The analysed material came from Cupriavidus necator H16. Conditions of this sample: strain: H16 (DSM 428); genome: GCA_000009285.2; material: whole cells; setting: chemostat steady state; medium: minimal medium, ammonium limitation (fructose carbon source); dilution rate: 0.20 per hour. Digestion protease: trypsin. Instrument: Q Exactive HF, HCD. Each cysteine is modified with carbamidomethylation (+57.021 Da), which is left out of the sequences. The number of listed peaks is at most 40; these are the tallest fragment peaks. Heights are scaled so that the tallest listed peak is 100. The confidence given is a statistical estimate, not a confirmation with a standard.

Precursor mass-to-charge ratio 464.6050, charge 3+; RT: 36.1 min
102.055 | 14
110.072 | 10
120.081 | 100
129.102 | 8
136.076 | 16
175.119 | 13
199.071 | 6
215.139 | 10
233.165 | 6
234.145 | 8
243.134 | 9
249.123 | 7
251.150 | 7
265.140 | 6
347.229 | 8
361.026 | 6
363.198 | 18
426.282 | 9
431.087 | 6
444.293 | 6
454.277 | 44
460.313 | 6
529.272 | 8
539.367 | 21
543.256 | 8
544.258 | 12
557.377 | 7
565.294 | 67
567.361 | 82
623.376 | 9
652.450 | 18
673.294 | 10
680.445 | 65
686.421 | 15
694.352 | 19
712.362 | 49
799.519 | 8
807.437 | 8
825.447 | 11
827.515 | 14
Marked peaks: 175.119 -> y1, 363.198 -> y3, 565.294 -> y5, 712.362 -> y6, 825.447 -> y7, 454.277 -> b4, 567.361 -> b5, 680.445 -> b6, 827.515 -> b7, 694.352 -> y6-H2O, 807.437 -> y7-H2O, 426.282 -> a4, 539.367 -> a5, 652.450 -> a6, 799.519 -> a7, 249.123 -> internal FT, 120.081 -> immonium F
Peptide candidates:
#1 RPTVILFTTTSR, probability 0.99
Modified residues: none
Molecular formula: C62H106N18O18
Monoisotopic mass: 1390.7932 Da
Share of listed intensity explained: 73%
Measured neutral mass: 1390.793 Da
Order not shown by the fragments: R1-V4, T10-S11